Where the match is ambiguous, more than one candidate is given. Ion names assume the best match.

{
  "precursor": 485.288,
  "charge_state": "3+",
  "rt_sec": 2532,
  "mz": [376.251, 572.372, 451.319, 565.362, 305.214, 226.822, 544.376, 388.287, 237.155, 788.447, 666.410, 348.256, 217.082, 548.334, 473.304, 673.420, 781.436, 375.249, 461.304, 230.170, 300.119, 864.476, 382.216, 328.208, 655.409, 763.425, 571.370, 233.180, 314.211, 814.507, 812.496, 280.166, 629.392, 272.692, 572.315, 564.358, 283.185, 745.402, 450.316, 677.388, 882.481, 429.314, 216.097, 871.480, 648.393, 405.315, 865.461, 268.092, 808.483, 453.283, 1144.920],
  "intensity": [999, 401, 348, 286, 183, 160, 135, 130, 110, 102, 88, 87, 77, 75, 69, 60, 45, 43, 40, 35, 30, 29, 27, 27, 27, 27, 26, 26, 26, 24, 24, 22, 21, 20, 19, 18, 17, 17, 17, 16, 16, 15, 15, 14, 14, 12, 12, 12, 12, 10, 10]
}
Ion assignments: 451.32 [y1], 565.36 [y2], 283.19 [y2 2+], 666.41 [y3], 781.44 [y4], 882.48 [y5], 376.25 [b1], 473.30 [b2], 572.37 [b3], 673.42 [b4], 788.45 [b5], 548.33 [y2-NH3], 648.39 [y3-H2O], 763.43 [y4-H2O], 382.22 [y4-H2O 2+], 864.48 [y5-H2O], 865.46 [y5-NH3], 655.41 [b4-H2O], 871.48 [b6-H2O], 348.26 [a1], 544.38 [a3], 216.10 [internal TN], 217.08 [internal TD], 305.21 [intact tag]
Proposed peptides:
1) [TMTpro]-APVTDTNK[TMTpro] (confidence 0.99)
Elemental formula: C51[13C]14H110N12[15N]4O20
Share of listed intensity explained: 77%
Cleavages seen: 7 of 7
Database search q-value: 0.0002
From protein: Tetratricopeptide repeat protein (Bd0831, Q6MPL8)
Location: 227-234
Protein's organism: Bdellovibrio bacteriovorus

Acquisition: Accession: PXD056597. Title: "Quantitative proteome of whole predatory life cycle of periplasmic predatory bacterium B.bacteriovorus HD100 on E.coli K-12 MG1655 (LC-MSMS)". Sample from Bdellovibrio bacteriovorus HD100. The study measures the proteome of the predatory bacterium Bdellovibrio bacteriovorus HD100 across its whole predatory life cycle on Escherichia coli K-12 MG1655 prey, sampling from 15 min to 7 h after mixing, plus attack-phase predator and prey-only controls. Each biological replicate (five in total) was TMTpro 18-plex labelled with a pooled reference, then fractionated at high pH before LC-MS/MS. The sample: strain: HD100 and K-12 MG1655; material: cell pellet; genotype: wild type; medium: Ca/HEPES buffer. Cleaved with trypsin. Run on Orbitrap Fusion Lumos.